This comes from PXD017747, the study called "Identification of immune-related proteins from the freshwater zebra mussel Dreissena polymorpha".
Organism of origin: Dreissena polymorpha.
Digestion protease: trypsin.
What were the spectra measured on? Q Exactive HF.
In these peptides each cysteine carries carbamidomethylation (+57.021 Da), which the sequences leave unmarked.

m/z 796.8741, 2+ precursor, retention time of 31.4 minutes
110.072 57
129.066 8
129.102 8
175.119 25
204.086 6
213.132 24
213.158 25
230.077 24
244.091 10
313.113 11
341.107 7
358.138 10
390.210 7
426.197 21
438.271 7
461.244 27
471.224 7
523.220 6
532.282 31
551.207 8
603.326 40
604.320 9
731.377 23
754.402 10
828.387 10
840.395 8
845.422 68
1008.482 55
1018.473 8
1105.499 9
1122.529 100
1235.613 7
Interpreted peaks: b2 at 129.066, y1 at 175.119, int(DN) at 230.077, b3 at 244.091, b4-NH3 at 341.107, b4 at 358.138, y3 at 390.210, y4 at 461.244, b5 at 471.224, y5 at 532.282, y6 at 603.326, y7 at 731.377, y8-NH3 at 828.387, y8 at 845.422, y9 at 1008.482, y10-NH3 at 1105.499, y10 at 1122.529, y11 at 1235.613
Top candidate: GADNINYNQAAANTR (high)
Formula: C64H101N23O25 | Mass error: -0.2 ppm | Share of listed intensity explained: 69% | Backbone bonds with an ion: 12 of 14 | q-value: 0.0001 | Protein: Lipase domain-containing protein (DPMN_085762, A0A9D4BM80) | Residues: 131-145 | Taxon: Dreissena polymorpha